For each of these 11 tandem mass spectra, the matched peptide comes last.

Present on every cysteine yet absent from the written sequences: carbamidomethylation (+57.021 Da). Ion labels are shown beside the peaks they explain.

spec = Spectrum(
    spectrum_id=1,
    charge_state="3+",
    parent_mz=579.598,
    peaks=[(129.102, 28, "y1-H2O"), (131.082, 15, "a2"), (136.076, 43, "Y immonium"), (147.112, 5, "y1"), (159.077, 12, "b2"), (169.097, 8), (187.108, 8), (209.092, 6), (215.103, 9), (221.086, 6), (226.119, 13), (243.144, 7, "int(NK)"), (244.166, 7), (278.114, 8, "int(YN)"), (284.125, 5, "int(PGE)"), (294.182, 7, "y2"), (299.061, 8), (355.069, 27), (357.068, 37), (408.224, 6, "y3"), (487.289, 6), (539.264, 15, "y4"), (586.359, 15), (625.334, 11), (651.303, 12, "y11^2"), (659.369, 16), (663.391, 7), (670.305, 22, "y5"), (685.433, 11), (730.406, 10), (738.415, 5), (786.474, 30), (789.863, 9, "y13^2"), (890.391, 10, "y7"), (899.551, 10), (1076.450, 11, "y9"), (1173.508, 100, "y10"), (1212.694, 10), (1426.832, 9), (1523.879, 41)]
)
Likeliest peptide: GTYNKPGEGYMMNFK
Reliability: 99%
Intensity explained: 50% | Backbone bonds with an ion: 10 of 14 | Protein match: Laminin subunit gamma-1 (LOC113499965, A0A7E5W6Z5) | Taxon: Trichoplusia ni

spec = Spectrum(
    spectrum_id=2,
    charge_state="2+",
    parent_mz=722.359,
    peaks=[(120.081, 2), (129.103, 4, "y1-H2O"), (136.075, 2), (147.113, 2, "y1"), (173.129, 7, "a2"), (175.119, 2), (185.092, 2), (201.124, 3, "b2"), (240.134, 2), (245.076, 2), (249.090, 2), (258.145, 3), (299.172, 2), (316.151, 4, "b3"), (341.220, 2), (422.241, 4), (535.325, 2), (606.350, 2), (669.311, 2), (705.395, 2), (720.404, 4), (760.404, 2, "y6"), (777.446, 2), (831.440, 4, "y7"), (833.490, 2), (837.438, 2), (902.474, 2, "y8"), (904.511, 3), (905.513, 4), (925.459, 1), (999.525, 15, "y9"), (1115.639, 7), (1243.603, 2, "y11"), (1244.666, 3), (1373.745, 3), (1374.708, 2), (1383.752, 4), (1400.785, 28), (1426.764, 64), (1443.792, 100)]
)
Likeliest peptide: SLDEPAAWDQLAK
Reliability: 90%
Intensity explained: 14% | Backbone bonds with an ion: 7 of 12 | Protein match: Coatomer subunit alpha (LOC113495443, A0A7E5VNQ1) | Taxon: Trichoplusia ni

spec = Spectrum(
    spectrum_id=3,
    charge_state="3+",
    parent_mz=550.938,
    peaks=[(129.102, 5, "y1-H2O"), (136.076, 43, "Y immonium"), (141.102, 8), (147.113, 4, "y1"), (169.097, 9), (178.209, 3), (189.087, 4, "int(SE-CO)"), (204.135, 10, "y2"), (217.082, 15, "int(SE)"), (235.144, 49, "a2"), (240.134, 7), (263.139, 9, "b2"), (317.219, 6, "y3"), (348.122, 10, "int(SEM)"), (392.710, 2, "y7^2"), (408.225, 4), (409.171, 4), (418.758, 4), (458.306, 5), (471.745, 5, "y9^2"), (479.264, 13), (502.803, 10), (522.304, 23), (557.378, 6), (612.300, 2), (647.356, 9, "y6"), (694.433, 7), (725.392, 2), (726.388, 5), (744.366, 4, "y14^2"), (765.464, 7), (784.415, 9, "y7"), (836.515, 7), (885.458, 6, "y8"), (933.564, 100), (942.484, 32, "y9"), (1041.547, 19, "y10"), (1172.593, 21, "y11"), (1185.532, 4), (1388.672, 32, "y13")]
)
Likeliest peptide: YVSEMVGTHGCLLGK
Reliability: 99%
Intensity explained: 56% | Backbone bonds with an ion: 11 of 14

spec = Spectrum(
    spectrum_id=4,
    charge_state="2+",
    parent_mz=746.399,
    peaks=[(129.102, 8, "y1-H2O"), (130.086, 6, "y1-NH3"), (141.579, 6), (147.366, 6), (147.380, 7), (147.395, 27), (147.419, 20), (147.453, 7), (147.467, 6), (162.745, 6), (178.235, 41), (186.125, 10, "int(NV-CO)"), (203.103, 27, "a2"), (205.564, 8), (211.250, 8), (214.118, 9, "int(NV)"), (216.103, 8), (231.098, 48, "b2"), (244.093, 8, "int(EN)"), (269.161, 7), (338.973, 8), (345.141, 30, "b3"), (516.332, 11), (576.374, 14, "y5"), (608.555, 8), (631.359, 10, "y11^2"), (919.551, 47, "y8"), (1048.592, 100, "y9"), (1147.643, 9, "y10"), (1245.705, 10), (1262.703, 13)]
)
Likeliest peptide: TENVETEISTIKK
Reliability: 90%
Intensity explained: 61% | Backbone bonds with an ion: 5 of 12 | Protein match: E3 ubiquitin-protein ligase RBBP6 isoform X1 (LOC113491973, A0A7E5V9P8) | Taxon: Trichoplusia ni

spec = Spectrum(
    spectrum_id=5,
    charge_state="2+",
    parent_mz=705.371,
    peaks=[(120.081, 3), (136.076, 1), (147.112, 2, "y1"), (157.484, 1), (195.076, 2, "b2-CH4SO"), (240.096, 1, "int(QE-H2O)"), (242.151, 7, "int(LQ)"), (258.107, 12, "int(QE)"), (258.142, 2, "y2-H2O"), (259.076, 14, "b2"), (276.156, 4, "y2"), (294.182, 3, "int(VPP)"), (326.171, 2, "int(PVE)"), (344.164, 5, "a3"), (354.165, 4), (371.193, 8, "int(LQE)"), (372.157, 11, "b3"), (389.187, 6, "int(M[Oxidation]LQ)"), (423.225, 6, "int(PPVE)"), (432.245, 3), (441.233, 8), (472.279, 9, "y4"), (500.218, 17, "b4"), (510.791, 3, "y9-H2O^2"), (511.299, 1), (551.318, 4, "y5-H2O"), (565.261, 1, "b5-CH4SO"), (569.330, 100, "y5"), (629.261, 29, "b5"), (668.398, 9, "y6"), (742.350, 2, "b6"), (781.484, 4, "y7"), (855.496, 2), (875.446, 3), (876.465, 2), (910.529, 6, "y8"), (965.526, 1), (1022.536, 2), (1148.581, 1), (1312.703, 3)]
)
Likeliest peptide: [Gln->pyro-Glu]-QM[Oxidation]LQELVPPVEK
Reliability: 99%
Intensity explained: 89% | Backbone bonds with an ion: 9 of 11

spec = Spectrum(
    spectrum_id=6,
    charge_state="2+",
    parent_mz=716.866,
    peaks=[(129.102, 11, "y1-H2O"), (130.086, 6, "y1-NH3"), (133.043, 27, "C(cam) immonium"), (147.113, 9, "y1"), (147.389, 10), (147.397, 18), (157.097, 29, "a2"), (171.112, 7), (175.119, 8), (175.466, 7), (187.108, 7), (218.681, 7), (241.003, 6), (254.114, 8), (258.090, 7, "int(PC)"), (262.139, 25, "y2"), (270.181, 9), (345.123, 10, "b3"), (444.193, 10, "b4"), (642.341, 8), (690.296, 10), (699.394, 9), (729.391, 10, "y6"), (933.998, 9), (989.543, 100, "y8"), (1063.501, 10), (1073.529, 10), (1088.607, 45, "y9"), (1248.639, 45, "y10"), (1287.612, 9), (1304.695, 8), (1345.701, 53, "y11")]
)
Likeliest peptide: SPCVFIRPDVDK
Reliability: 99%
Intensity explained: 71% | Backbone bonds with an ion: 7 of 11

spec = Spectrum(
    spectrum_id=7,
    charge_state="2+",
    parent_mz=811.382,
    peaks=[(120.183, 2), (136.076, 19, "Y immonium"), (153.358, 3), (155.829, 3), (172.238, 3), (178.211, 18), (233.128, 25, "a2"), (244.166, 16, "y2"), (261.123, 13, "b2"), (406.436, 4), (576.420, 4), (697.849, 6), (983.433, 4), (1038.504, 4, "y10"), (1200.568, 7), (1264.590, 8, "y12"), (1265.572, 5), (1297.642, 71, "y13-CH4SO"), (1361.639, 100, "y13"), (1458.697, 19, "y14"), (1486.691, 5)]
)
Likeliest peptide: YPPPEGYVAM[Oxidation]ADAPK
Reliability: 90%
Intensity explained: 81% | Backbone bonds with an ion: 5 of 14 | Protein match: ATP-dependent RNA helicase (LOC113502953, A0A7E5WII5) | Taxon: Trichoplusia ni

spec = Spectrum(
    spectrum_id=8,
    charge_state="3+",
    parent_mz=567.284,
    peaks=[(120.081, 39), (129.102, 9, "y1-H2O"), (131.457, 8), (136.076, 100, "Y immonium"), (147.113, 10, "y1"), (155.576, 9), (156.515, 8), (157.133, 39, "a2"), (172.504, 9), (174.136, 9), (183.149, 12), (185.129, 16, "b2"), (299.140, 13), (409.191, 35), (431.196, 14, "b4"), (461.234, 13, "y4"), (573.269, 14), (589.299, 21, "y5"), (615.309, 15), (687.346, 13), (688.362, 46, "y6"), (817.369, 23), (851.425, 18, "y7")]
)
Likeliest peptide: ALDMLAAYYVQEANK
Reliability: 99%
Intensity explained: 58% | Backbone bonds with an ion: 7 of 14

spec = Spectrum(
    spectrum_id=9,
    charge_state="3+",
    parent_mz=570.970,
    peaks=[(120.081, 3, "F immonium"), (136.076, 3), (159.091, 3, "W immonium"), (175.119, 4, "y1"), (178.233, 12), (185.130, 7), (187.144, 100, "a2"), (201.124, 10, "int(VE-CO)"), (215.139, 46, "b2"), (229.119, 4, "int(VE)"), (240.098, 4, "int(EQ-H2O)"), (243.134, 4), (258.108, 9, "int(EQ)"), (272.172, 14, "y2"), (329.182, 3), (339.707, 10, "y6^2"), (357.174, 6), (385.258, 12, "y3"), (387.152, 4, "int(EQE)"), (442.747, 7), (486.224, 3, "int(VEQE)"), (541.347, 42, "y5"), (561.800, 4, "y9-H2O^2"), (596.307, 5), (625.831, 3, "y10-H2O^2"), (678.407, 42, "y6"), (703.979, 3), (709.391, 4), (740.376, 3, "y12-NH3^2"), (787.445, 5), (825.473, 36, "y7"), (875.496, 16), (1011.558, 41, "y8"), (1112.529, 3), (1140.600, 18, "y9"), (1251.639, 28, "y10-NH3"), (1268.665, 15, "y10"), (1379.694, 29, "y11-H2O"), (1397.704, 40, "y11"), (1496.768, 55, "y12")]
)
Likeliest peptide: TLVEQEWFHGVLPR
Reliability: 99%
Intensity explained: 88% | Backbone bonds with an ion: 11 of 13 | Protein match: Tyrosine-protein kinase (LOC113492629, A0A7E5VCL8) | Taxon: Trichoplusia ni

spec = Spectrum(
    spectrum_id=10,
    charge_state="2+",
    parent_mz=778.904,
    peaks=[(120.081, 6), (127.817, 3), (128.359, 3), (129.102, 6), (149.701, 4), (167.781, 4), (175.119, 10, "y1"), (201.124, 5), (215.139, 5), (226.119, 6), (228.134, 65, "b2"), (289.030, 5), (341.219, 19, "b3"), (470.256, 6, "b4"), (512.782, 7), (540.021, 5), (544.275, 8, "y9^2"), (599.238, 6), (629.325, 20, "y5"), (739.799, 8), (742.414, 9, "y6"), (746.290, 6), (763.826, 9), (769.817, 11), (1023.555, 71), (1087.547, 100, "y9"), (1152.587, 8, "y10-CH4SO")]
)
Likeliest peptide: LNLEPTM[Oxidation]LPEEVR
Reliability: 99%
Intensity explained: 59% | Backbone bonds with an ion: 6 of 12 | Protein match: Protein sprint isoform X1 (LOC113495606, A0A7E5VPG1) | Taxon: Trichoplusia ni

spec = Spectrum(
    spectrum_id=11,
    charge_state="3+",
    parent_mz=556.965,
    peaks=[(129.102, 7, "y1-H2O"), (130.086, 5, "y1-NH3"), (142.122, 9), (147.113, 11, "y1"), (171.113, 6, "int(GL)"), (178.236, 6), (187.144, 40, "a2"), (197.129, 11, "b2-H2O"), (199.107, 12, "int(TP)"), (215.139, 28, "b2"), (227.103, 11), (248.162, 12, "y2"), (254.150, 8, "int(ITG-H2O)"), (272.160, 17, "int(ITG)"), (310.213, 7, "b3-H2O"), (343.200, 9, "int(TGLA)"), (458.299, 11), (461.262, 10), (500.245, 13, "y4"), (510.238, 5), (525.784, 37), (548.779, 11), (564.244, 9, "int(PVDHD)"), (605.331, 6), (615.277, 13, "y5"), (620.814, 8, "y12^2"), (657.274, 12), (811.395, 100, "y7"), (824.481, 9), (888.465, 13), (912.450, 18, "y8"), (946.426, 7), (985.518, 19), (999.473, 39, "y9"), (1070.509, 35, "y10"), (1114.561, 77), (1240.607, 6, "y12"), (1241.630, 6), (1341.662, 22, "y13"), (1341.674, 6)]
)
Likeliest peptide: LTITGLASTPVDHDTK
Reliability: 99%
Intensity explained: 63% | Backbone bonds with an ion: 11 of 15

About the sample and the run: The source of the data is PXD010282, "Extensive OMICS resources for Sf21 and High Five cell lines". Organisms in this study: Spodoptera frugiperda and Trichoplusia ni. Proteolysis: trypsin. These are deconvoluted peaks, so an ion of higher charge, the precursor included, can appear at its 1+ m/z.